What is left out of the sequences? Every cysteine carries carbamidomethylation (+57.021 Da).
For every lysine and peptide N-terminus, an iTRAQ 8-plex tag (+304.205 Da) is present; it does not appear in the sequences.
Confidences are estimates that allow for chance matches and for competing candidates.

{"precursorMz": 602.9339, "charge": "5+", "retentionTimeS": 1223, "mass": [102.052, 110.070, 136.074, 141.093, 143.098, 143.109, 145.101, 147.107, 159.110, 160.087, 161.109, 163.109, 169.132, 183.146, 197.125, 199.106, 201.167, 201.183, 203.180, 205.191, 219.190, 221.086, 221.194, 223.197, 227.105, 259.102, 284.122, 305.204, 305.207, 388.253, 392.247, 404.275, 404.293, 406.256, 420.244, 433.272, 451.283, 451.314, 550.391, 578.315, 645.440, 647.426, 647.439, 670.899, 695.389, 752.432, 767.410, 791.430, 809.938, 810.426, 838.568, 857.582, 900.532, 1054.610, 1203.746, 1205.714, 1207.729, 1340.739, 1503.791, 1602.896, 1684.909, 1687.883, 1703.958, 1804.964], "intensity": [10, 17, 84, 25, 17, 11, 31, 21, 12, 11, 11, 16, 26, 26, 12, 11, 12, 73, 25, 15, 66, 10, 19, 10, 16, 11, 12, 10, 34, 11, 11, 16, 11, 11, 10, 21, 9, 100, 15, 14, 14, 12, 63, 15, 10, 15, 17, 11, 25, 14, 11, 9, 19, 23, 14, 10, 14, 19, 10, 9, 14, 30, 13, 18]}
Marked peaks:
y1+	451.314
y2+	550.391
y3+	647.439
y5+	857.582
b1+	406.256
b2+	838.568
b7+	1340.739
b7++	670.899
b8++	752.432
b9++	809.938
b11+	1804.964
b10-H2O+	1687.883
Imm-Y	136.074
Best candidate: TKSEATNYDSVYGEPIPVK
Reliability: 99%
Modifications: only the fixed ones
Monoisotopic mass: 3009.6427 Da
Intensity explained: 32%
Neutral mass: 3009.633 Da
Order not shown by the fragments: S3-N7, S10-V11, Y12-E14, P15-I16

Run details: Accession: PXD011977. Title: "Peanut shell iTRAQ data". Sampled organism(s): Arachis hypogaea. Recorded for this sample: run type: fraction series; material: shell; extract: high-pH reversed-phase peptide fraction; itraq channels: mixed treatment conditions. Proteolysis was carried out with trypsin. Spectrometer: TripleTOF 5600.